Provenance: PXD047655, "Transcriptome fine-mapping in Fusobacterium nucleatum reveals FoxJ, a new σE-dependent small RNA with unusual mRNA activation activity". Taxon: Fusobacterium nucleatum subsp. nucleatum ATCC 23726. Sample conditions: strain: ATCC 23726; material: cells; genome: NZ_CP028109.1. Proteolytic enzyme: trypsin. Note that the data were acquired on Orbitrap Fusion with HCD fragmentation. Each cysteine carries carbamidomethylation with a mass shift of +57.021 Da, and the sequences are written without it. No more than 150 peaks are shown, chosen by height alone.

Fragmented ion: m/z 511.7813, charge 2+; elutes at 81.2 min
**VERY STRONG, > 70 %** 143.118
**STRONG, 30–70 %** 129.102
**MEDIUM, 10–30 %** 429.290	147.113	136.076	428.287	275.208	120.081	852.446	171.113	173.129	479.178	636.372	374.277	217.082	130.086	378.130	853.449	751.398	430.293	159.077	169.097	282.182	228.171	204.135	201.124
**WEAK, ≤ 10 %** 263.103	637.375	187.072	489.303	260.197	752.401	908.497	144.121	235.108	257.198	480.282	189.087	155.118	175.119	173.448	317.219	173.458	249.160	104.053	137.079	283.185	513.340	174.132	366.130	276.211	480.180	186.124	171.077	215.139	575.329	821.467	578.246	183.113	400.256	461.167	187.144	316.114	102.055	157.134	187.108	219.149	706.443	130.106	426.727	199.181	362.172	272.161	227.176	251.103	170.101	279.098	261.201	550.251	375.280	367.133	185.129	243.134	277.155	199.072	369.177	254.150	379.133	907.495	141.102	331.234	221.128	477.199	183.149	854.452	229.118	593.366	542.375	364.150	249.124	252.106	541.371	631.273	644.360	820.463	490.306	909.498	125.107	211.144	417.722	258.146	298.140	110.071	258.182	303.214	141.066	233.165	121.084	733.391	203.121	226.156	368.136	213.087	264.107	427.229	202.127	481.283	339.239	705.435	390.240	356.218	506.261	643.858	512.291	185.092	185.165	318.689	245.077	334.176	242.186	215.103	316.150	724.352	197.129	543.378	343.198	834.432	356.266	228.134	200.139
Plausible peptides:
  GLTDFDVKK, 0.99
Calculated monoisotopic mass: 1021.5444 Da; Mass error: +3.6 ppm; Cleavages seen: 7 of 8; Protein's organism: Fusobacterium nucleatum; Precursor neutral mass: 1021.548 Da
Annotation: 120.081 immonium F | 121.084 immonium F 13C | 129.102 y1-H2O | 130.086 y1-NH3 | 130.106 y1-H2O 13C | 143.118 a2 | 144.121 a2 13C | 147.113 y1 | 171.113 b2 | 254.150 b3-H2O | 257.198 y2-H2O | 258.182 y2-NH3 | 272.161 b3 | 275.208 y2 | 276.211 y2 13C | 318.689 y5 2+ | 343.198 internal-DVK | 356.266 y3-H2O | 362.172 internal-FDV | 364.150 internal-TDF | 369.177 b4-H2O | 374.277 y3 | 375.280 y3 13C | 378.130 internal-DFD | 379.133 internal-DFD 13C | 417.722 y7-H2O 2+ | 426.727 y7 2+ | 427.229 y7 2+ 13C | 477.199 internal-DFDV | 479.178 internal-TDFD | 480.180 internal-TDFD 13C | 489.303 y4 | 490.306 y4 13C | 631.273 b6-H2O | 636.372 y5 | 637.375 y5 13C | 733.391 y6-H2O | 751.398 y6 | 752.401 y6 13C | 834.432 y7-H2O | 852.446 y7 | 853.449 y7 13C | 854.452 y7 13C2